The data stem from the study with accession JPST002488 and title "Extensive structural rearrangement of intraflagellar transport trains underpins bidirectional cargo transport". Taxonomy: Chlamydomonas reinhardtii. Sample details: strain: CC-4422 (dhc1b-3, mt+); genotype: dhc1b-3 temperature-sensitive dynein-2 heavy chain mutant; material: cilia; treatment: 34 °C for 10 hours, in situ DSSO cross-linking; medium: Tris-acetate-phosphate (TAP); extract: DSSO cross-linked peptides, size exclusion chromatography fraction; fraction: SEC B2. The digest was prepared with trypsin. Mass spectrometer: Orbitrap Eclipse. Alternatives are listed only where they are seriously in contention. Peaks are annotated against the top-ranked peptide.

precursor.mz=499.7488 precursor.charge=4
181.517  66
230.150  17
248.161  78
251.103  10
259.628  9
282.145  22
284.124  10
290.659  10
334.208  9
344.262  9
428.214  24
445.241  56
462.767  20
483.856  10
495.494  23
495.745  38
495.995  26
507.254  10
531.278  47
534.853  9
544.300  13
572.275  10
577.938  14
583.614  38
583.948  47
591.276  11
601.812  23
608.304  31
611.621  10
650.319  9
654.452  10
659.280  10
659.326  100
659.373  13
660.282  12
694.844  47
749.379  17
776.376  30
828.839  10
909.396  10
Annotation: y2 248.16, y5 531.28, y6 659.37, y8++ 462.77, y9++ 544.30, y10++ 601.81, y11++ 659.33, y12++ 694.84, y13++ 776.38, b2 230.15, b4 445.24, b5 608.30, b8 909.40, b15+++ 583.61, y11-H2O++ 650.32, b4-NH3 428.21, b5-NH3 591.28, precursor-NH3++++ 495.49, internal PAD 284.12, precursor-NH3++++ isotope 495.75, precursor-NH3++++ 2nd isotope 496.00, b15+++ isotope 583.95
Rank 1: KTSQYADDYHKKPADTK (99%)
Modifications: none; Monoisotopic mass: 1994.9698 Da; Precursor mass error: -1.8 ppm; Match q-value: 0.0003; Protein: Flagellar associated protein (CHLRE_03g199500v5, A0A2K3DZI2); Protein's organism: Chlamydomonas reinhardtii; Precursor neutral mass: 1994.966 Da; Order not fixed by the main ion series: K1-T2, S3-Q4, H10-K11, P13-D15, T16-K17